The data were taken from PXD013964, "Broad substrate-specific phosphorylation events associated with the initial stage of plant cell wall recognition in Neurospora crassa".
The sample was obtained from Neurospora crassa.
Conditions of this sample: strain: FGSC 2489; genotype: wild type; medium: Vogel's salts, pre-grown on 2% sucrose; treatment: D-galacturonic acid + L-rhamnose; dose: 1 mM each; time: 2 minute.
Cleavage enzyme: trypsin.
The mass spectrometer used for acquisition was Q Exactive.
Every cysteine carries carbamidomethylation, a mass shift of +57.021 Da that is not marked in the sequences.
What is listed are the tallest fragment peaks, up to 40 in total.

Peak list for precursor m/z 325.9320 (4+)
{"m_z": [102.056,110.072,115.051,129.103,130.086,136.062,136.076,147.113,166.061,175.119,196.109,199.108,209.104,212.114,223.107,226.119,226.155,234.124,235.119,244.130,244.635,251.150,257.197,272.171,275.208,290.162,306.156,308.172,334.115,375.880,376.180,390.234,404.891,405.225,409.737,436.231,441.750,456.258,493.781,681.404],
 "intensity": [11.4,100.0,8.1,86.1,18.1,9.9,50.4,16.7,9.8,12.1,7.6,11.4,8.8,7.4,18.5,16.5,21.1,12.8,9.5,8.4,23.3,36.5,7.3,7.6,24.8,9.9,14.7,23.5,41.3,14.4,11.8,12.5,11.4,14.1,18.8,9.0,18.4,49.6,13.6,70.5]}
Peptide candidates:
1. IGGSPAHPKPSPR, probability 99%
PTMs: none; Elemental formula: C57H93N19O16; Theoretical neutral mass: 1299.7048 Da; Precursor mass error: -4.5 ppm; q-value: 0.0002; Protein: Protein arginine methyltransferase NDUFAF7 (NCU00183, Q7RXA4); Position in protein: 409-421; Precursor neutral mass: 1299.699 Da; Order not fixed by the main ion series: I1-S4, P5-A6, P8-K9, P10-S11
Fragment matches:
| m/z | ion |
|---|---|
| 110.072 | imm. H |
| 175.119 | y1 |
| 272.171 | y2 |
| 306.156 | internal-PAH |
| 409.737 | y7++ |
| 456.258 | y4 |
| 493.781 | y9++ |
| 681.404 | y6 |